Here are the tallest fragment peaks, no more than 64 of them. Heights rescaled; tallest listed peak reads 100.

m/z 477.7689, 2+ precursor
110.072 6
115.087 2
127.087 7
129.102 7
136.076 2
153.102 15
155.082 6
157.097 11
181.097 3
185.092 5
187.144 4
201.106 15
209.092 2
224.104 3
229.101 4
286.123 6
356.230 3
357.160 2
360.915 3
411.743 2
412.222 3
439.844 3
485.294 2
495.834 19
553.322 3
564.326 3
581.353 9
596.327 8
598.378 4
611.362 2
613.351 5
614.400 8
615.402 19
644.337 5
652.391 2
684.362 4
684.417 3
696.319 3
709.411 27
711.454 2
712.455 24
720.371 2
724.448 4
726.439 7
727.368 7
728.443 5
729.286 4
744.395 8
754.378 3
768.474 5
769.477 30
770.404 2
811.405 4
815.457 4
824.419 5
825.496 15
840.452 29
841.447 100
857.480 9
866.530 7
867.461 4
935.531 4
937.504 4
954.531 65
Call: PMGAPRGRL (prob. 0.99)
Formula: C40H71N15O10S | Precursor mass error: +0.4 ppm | Bonds covered: 5 of 8 | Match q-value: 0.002 | From protein: Protein DEPP1 (DEPP1, Q9NTK1) | Protein positions: 144-152 | Species: Homo sapiens
Peaks accounted for: 201.106 -> a2; 229.101 -> b2; 286.123 -> b3; 357.160 -> b4; 412.222 -> b8²⁺; 581.353 -> y5-NH3; 598.378 -> y5; 652.391 -> y6-NH3; 709.411 -> y7-NH3; 726.439 -> y7; 840.452 -> y8-NH3; 857.480 -> y8; 954.531 -> precursor

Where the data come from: Sample species: Homo sapiens. No protease was added before measurement. Note that the instrument was orbitrap.